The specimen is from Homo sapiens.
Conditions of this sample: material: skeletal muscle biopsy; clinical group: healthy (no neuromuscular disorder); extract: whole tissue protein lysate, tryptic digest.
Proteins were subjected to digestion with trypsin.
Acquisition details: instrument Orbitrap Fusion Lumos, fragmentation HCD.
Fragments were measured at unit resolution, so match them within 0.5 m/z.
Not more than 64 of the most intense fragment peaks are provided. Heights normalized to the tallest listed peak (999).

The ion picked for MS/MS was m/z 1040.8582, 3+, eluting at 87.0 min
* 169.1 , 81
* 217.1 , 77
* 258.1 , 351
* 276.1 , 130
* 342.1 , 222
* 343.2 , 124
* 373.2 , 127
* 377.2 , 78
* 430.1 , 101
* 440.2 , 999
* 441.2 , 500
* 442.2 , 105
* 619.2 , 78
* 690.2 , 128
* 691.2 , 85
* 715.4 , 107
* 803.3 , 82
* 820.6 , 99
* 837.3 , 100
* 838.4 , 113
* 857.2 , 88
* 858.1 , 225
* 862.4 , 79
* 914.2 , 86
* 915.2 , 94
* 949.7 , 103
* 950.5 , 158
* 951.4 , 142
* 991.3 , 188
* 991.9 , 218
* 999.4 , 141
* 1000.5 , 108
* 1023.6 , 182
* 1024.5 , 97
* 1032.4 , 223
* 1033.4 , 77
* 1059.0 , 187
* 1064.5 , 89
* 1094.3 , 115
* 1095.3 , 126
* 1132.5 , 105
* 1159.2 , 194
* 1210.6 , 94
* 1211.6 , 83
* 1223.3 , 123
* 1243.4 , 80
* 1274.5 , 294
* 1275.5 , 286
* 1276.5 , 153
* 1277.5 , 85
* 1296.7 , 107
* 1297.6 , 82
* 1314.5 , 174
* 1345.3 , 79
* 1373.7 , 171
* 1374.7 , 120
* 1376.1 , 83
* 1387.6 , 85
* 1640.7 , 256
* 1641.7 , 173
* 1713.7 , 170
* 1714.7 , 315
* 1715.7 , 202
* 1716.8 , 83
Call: not identified